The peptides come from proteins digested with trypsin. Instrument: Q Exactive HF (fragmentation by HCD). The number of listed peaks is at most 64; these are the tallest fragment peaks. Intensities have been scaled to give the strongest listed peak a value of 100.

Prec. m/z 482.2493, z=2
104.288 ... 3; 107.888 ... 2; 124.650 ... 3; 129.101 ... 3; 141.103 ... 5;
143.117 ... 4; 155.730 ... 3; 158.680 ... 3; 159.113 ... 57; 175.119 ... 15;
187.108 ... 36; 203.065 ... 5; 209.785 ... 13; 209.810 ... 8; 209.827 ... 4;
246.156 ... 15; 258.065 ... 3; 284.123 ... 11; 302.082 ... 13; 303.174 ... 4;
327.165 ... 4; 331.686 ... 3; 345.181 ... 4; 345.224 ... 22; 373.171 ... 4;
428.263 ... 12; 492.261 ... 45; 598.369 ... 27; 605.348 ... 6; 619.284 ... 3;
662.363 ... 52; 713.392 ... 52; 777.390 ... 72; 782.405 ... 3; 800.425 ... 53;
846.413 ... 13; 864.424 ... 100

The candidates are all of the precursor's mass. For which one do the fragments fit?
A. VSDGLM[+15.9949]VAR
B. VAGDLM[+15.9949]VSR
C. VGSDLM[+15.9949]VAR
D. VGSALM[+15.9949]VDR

The answer is A.

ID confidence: secure
Identified fragments:
ion	m/z
a2	159.11
y1	175.12
b2	187.11
internal-SD	203.07
y2	246.16
b3-H2O	284.12
y5++	303.17
y6++	331.69
y3	345.22
internal-SDGL	373.17
y4-CH4SO	428.26
y4	492.26
y6-CH4SO	598.37
y5	605.35
y6	662.36
y7-CH4SO	713.39
y7	777.39
y8-CH4SO	800.43
y8-H2O	846.41
y8	864.42